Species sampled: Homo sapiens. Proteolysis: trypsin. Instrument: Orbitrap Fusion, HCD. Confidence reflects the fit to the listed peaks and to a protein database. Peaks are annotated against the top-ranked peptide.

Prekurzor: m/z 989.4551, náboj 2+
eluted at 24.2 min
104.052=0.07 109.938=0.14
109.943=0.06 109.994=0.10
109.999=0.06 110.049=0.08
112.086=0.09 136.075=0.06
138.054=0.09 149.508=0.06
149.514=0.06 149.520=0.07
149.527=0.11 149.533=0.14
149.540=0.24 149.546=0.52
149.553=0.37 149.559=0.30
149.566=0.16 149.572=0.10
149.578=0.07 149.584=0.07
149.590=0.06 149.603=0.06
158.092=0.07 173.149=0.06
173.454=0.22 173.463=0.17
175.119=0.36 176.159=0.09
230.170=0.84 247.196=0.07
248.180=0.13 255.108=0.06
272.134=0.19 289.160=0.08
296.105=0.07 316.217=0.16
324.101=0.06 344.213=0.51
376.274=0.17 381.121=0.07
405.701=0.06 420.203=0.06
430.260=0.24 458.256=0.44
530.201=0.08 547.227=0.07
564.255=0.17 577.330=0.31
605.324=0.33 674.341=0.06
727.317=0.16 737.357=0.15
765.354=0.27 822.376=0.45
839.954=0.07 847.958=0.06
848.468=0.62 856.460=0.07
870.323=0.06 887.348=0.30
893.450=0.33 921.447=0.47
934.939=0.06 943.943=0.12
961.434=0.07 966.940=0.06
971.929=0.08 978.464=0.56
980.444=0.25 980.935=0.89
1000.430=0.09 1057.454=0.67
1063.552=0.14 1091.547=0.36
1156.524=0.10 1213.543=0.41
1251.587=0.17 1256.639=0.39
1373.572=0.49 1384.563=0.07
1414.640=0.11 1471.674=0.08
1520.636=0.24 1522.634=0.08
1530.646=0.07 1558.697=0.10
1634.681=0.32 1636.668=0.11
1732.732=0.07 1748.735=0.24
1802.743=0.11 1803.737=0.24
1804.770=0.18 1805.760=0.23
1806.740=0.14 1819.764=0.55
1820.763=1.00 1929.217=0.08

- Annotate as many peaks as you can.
  175.119 [y1 +R], 289.160 [y2 +N], 420.203 [y3 +M], 564.255 [y5 +GS], 727.317 [y6 +Y], 887.348 [y7 +C[Carbamidomethyl]], 1000.430 [y8 +I], 1057.454 [y9 +G], 1156.524 [y10 +V], 1213.543 [y11 +G], 1373.572 [y12 +C[Carbamidomethyl]], 1520.636 [y13 +F], 1634.681 [y14 +N], 344.213 [b1 +[TMT6plex]-N], 458.256 [b2 +N], 605.324 [b3 +F], 765.354 [b4 +C[Carbamidomethyl]], 822.376 [b5 +G], 921.447 [b6 +V], 978.464 [b7 +G], 1091.547 [b8 +I], 1251.587 [b9 +C[Carbamidomethyl]], 1414.640 [b10 +Y], 1471.674 [b11 +G], 1558.697 [b12 +S], 158.092 [y1-NH3], 272.134 [y2-NH3], 547.227 [y5-NH3], 870.323 [y7-NH3], 961.434 [b7-NH3], 316.217 [a1], 430.260 [a2], 577.330 [a3], 737.357 [a4], 893.450 [a6], 1063.552 [a8], 980.444 [prec-H2O++], 980.935 [prec-NH3++], 296.105 [int C[Carbamidomethyl]Y-CO], 324.101 [int C[Carbamidomethyl]Y], 381.121 [int C[Carbamidomethyl]YG], 104.052 [imm M], 112.086 [imm R-NH3], 136.075 [imm Y], 230.170 [whole tag]

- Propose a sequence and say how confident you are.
  [TMT6plex]-NNFC[Carbamidomethyl]GVGIC[Carbamidomethyl]YGSMNR
Estimated probability: 99%
Alternatives: nothing close

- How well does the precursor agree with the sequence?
  Theoretical m/z = 989.4502, thus error = +5.0 ppm.